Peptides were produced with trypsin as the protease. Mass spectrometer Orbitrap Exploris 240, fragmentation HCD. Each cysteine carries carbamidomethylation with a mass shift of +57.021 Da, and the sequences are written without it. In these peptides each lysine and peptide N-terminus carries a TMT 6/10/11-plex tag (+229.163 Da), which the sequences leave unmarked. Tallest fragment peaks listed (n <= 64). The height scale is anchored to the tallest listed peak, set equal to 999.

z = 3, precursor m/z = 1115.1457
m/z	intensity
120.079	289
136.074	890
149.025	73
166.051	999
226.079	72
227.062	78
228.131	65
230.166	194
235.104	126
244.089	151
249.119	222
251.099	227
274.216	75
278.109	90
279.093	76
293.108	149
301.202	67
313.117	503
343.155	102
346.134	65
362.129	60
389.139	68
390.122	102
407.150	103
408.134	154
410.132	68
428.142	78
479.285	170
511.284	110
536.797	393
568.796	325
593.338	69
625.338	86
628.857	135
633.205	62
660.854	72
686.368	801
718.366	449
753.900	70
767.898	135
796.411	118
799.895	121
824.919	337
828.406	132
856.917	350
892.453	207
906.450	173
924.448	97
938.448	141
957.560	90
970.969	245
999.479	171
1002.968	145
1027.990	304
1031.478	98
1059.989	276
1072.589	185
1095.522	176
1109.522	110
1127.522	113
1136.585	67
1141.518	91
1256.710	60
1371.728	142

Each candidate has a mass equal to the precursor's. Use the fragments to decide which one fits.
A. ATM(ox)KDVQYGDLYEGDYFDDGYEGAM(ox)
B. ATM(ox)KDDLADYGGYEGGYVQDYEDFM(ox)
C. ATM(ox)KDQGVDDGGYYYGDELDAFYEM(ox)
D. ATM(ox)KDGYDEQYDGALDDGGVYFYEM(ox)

Answer: B (ATM(ox)KDDLADYGGYEGGYVQDYEDFM(ox)).

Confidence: high
Matched peaks: 120.079 immonium F | 136.074 immonium Y | 166.051 y(1) | 228.131 internal VQ | 230.166 cleaved tag | 244.089 internal QD | 249.119 y(2)-CH4SO | 251.099 internal DY-CO | 278.109 internal YGG | 279.093 internal DY | 293.108 internal YE | 301.202 b(1) | 313.117 y(2) | 343.155 internal VQD | 390.122 internal DYE-H2O | 407.150 internal QDY | 408.134 internal DYE | 410.132 y(3)-H2O | 428.142 y(3) | 511.284 b(5)²⁺ | 568.796 b(6)²⁺ | 625.338 b(7)²⁺ | 660.854 b(8)²⁺ | 718.366 b(9)²⁺ | 799.895 b(10)²⁺ | 828.406 b(11)²⁺ | 856.917 b(12)²⁺ | 938.448 b(13)²⁺ | 957.560 b(5)-CH4SO | 1002.968 b(14)²⁺ | 1031.478 b(15)²⁺ | 1059.989 b(16)²⁺ | 1072.589 b(6)-CH4SO | 1136.585 b(6) | 1141.518 b(17)²⁺ | 1256.710 b(8)-CH4SO | 1371.728 b(9)-CH4SO